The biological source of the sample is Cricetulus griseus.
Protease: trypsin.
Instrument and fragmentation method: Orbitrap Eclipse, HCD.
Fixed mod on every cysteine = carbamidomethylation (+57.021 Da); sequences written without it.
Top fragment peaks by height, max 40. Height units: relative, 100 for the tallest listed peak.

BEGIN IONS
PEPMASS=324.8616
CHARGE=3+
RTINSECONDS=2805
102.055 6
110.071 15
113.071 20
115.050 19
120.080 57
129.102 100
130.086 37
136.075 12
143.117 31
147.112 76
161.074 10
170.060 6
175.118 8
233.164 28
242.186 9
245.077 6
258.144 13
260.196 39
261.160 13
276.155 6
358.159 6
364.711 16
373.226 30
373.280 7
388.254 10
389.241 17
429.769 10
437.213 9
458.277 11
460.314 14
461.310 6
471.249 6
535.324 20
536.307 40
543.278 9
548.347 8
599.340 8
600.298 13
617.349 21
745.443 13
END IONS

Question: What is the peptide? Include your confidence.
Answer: GGLKDELLK [secure, 99%]

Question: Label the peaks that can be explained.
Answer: 102.055 is immonium E | 115.050 is b2 | 129.102 is y1-H2O | 130.086 is y1-NH3 | 147.112 is y1 | 242.186 is y2-H2O | 260.196 is y2 | 358.159 is internal-DEL | 364.711 is y6-NH3 2+ | 373.226 is y6 2+ | 373.280 is y3 | 429.769 is y7 2+ | 458.277 is y8 2+ | 599.340 is y5-H2O | 600.298 is b6 | 617.349 is y5 | 745.443 is y6

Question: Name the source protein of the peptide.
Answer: Switch-associated protein 70 (Swap70, G3I801), residues 2 to 10.

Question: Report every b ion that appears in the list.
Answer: b2 and b6.